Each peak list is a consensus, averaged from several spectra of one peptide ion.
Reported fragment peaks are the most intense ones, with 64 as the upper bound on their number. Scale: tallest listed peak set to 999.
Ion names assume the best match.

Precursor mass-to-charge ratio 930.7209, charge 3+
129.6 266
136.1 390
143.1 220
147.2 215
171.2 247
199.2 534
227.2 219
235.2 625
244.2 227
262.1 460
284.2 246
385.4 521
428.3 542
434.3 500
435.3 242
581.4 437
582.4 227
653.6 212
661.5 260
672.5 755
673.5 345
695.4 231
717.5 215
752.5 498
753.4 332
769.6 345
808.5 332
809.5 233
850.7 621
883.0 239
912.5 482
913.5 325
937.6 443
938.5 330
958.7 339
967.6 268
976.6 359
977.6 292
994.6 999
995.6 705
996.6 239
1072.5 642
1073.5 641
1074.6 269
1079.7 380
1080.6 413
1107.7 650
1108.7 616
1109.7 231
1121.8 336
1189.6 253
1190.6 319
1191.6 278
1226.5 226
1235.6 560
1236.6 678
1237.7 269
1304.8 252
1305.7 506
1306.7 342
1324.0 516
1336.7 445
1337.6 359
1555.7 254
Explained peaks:
mz,ion
136.1,imm Y
147.2,y1
244.2,y2-H2O
262.1,y2
434.3,y4
581.4,y5
653.6,b11-H2O²⁺
661.5,b5
695.4,y6
752.5,y7
808.5,b6
912.5,y8
913.5,y8 13C
937.6,b7
938.5,b7 13C
976.6,b8-H2O
994.6,b8
995.6,b8 13C
1072.5,y9
1107.7,b9
1235.6,y10
1236.6,b10
1237.7,b10 13C
1336.7,y11
1337.6,y11 13C
1555.7,b13
Ranking:
* EFRDLFEGIQ[Deamidated]SMTYC[Carbamidomethyl]C[Carbamidomethyl]GNFGDDK, 98%
Mods: deamidation on Q10, carbamidomethylation on C15 and carbamidomethylation on C16
Theoretical neutral mass: 2789.1408 Da
Residues the ladder does not order: E1-L5, S11-M12, G20-D21

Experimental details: Species: Zea mays. Fragmented by HCD. Fragment tolerance: 0.5 m/z.